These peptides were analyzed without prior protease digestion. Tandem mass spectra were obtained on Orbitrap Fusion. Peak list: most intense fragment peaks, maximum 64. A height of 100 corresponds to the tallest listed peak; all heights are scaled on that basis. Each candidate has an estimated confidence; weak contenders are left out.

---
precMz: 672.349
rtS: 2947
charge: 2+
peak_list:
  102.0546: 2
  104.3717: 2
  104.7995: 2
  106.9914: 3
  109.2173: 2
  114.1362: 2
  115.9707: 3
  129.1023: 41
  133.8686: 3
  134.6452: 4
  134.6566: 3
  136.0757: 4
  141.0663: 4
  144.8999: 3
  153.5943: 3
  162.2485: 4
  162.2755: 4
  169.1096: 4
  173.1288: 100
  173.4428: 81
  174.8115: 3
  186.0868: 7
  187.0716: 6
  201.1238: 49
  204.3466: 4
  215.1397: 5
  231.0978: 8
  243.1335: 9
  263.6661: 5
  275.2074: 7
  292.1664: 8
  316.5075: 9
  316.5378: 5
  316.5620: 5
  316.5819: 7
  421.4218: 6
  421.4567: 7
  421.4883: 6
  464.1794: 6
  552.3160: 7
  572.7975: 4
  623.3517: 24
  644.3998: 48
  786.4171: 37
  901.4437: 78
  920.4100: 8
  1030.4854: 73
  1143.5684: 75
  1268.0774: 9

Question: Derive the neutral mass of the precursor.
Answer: The neutral mass is 1342.683 Da, from (m/z − 1.00728) × 2.

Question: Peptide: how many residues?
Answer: Residue count: 11.

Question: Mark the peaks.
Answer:
y2+	275.2074
y4+	552.3160
y5+	623.3517
y6+	786.4171
y7+	901.4437
y8+	1030.4854
y9+	1143.5684
b2+	201.1238
y1-H2O+	129.1023
a2+	173.1288
internal-AN	186.0868
internal-LE-CO	215.1397
internal-LE	243.1335
internal-YK	292.1664
internal-DYAN	464.1794
imm E	102.0546
imm Y	136.0757

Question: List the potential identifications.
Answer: SILEDYANYKK [secure]

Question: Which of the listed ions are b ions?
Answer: b2.

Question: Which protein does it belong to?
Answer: Mortality factor 4-like protein 1 (MORF4L1, Q9UBU8), residues 231 to 241.

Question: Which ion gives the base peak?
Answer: The identity of the m/z 173.1288 peak is a2+: the first 2 residues (SI), charge 1+, minus CO.

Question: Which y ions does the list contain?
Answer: y2, y4, y5, y6, y7, y8 and y9.